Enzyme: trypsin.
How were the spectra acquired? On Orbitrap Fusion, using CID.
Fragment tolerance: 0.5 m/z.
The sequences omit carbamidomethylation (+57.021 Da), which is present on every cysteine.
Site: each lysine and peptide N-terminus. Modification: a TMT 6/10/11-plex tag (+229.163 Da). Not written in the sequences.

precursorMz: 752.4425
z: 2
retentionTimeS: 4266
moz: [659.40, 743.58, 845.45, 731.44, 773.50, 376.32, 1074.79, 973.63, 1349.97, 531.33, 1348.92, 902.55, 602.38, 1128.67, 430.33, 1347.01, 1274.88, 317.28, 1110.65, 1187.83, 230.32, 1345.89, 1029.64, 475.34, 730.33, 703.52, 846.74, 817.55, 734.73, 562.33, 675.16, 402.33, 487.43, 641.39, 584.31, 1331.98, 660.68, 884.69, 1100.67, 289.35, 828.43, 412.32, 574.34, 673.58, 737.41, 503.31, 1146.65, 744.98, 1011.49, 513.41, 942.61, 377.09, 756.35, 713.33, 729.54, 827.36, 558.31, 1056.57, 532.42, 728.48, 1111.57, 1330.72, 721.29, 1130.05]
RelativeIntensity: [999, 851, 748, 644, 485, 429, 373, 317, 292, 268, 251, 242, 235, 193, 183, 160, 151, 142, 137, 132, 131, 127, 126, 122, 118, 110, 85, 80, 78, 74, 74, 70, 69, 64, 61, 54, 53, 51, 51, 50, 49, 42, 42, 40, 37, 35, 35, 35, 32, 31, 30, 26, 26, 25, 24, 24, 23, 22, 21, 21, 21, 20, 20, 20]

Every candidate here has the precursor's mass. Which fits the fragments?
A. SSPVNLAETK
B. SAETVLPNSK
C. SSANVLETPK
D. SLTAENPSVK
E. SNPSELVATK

D

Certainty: secure
Fragment annotation:
ion	m/z
a1	289.35
b1	317.28
y1	376.32
a2	402.33
b2-H2O	412.32
b2	430.33
y2	475.34
y7²⁺	487.43
a3	503.31
b3-H2O	513.41
b3	531.33
b3 isotope	532.42
y3	562.33
a4	574.34
b4-H2O	584.31
b4	602.38
y4-H2O	641.39
y4	659.40
a5	703.52
b5	731.44
prec-H2O²⁺	743.58
y5	773.50
a6	817.55
b6-NH3	828.43
b6	845.45
y6-H2O	884.69
y6	902.55
b7	942.61
y7	973.63
b8-H2O	1011.49
b8	1029.64
y8-H2O	1056.57
y8	1074.79
a9	1100.67
b9-H2O	1110.65
b9	1128.67
y9	1187.83